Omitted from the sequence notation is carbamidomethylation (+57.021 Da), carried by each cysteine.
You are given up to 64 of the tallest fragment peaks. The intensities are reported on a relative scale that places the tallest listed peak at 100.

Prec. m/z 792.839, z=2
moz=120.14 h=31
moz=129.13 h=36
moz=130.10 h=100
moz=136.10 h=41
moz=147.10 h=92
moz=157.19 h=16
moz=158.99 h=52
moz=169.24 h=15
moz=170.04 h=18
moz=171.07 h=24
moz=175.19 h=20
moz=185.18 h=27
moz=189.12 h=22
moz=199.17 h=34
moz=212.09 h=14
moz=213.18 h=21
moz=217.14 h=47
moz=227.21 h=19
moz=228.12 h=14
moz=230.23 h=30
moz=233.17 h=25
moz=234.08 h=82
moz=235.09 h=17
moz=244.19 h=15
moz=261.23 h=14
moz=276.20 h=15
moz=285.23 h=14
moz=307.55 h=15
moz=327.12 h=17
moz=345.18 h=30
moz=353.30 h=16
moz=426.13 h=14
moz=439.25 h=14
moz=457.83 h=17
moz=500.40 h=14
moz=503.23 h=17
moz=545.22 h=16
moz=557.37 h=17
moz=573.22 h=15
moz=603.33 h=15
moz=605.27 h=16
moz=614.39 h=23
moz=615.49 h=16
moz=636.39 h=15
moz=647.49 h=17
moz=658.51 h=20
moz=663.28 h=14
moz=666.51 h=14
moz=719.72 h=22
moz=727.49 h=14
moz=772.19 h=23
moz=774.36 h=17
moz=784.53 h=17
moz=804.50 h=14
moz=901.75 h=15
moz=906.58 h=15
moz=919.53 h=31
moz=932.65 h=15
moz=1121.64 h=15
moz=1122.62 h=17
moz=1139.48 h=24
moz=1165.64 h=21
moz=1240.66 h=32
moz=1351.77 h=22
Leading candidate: TDQTGYFHTNWSQ 99%
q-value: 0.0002 | Protein match: 6-phosphogluconate dehydrogenase, decarboxylating (gnd, P57208)
Explained peaks: immonium F = 120.14, y_1-H2O+ = 129.13, y_1-NH3+ = 130.10, immonium Y = 136.10, y_1+ = 147.10, immonium W = 158.99, a_2+ = 189.12, b_2-H2O+ = 199.17, b_2+ = 217.14, y_2+ = 234.08, b_3-H2O+ = 327.12, b_3+ = 345.18, b_5+ = 503.23, b_6+ = 666.51, y_6+ = 772.19, y_7+ = 919.53, y_9+ = 1139.48, b_10+ = 1165.64, y_10+ = 1240.66

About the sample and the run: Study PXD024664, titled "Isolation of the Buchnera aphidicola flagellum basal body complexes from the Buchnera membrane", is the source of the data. Sample origin: Buchnera aphidicola str. APS (Acyrthosiphon pisum). The sample: strain: APS (symbiont of Acyrthosiphon pisum); material: Buchnera cells isolated from pea aphids; host: Acyrthosiphon pisum line LSR1, 4th instar. Cleaved with trypsin. Spectra from Orbitrap Fusion. Low-resolution MS/MS; allow 0.5 m/z on fragment masses.